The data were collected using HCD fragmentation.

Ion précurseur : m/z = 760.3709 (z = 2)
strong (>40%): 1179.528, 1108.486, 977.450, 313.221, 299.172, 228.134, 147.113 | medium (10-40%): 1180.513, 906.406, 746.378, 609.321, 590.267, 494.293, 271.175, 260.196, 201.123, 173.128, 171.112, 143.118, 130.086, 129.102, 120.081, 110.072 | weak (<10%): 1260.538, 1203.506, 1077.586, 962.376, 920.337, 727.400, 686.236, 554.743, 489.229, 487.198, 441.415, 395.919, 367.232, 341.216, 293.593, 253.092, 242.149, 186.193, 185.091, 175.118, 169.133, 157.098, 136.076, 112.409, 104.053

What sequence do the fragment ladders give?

Precursor m/z 760.3709, charge 2+, neutral mass 1518.727 Da.

From the C-terminus, the y series, with water plus one proton (19.018) as its origin:
y1 147.113: +128.095 = K
y2 260.196: +113.083 = L/I
y4 494.293: +234.097 = a gap that fits A + Y, or F + S, or H + P (order open)
y5 609.321: +115.028 = D
y6 746.378: +137.057 = H
y7 906.406: +160.028 = C(+57.02)
y8 977.450: +71.044 = A
y9 1108.486: +131.036 = M
y10 1179.528: +71.042 = A
Remainder from the last y ion to MH+: 340.21 = a gap (residues unknown)

b series read N-terminus first; origin at a proton (1.007):
b2 171.112: +170.105 = a gap that fits A + V, or G + L/I (order open)
b3 228.134: +57.022 = G
b4 341.216: +113.082 = L/I
b? 1260.538: +919.322 = a gap (residues unknown)
From the last b ion to the whole peptide (MH+, less water): 241.19 = a gap that fits K + L/I (order open)

The steps fix <gap 170.105>GLAMAC[+57.0215]HD<gap 234.097>LK, where a mass stands for residues that they leave open. L is written for L/I.

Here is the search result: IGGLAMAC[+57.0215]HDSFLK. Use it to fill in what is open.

IG accounts for the 170.105 gap (calc. 170.106).
SF accounts for the 234.097 gap (calc. 234.100).
The peptide's calculated mass is 1518.732 Da.

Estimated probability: 0.99
Peak labels: 104.053 is immonium M | 110.072 is immonium H | 120.081 is immonium F | 129.102 is y1-H2O | 130.086 is y1-NH3 | 143.118 is a2 | 147.113 is y1 | 171.112 is b2 | 228.134 is b3 | 242.149 is int(GLA) | 253.092 is int(HD) | 260.196 is y2 | 299.172 is int(GGLA) | 313.221 is a4 | 341.216 is b4 | 489.229 is y8++ | 494.293 is y4 | 554.743 is y9++ | 590.267 is y10++ | 609.321 is y5 | 746.378 is y6 | 906.406 is y7 | 977.450 is y8 | 1108.486 is y9 | 1179.528 is y10 | 1260.538 is b12